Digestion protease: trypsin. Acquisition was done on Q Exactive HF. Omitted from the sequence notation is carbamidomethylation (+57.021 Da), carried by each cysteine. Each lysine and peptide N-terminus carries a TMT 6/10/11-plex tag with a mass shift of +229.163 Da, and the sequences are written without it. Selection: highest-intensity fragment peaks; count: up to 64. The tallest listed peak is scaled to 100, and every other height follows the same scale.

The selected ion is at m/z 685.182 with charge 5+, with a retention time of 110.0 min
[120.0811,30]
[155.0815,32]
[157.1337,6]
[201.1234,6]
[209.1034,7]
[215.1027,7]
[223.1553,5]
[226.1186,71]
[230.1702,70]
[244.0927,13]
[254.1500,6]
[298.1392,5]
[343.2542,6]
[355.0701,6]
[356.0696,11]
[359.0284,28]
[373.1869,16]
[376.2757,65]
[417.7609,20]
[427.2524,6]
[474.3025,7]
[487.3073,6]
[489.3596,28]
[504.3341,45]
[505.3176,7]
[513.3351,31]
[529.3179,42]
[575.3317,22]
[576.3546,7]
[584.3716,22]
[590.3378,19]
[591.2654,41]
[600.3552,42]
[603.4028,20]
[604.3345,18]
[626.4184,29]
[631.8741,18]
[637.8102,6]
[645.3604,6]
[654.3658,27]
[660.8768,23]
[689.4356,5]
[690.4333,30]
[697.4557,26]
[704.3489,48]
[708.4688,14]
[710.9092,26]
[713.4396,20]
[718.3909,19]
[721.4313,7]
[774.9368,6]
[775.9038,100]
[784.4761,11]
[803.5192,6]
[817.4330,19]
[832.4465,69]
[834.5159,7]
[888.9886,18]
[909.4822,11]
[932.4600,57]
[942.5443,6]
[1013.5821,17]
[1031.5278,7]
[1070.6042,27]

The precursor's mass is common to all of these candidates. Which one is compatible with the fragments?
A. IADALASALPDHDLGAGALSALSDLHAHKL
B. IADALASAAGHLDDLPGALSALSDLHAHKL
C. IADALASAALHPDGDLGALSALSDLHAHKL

The answer is IADALASAAGHLDDLPGALSALSDLHAHKL, option B. For the b and y ions, the match counts are 16 for A, 23 for B and 17 for C.

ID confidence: 99%
Fragment assignments: y2 +KL (489.3596) | y3 +H (626.4184) | y4 +A (697.4557) | y5 +H (834.5159) | y5^2 (417.7609) | y6^2 +L (474.3025) | y8^2 +SD (575.3317) | y9^2 +L (631.8741) | y11^2 +SA (710.9092) | b1 +I (343.2542) | b3 +AD (529.3179) | b4 +A (600.3552) | b5 +L (713.4396) | b6 +A (784.4761) | b8 +SA (942.5443) | b9 +A (1013.5821) | b10 +G (1070.6042) | b11^2 +H (604.3345) | b12^2 +L (660.8768) | b13^2 +D (718.3909) | b14^2 +D (775.9038) | b15^2 +L (832.4465) | b17^2 +PG (909.4822) | internal PG (155.0815) | internal LS (201.1234) | internal HA (209.1034) | internal PGA (226.1186) | tag ion (230.1702)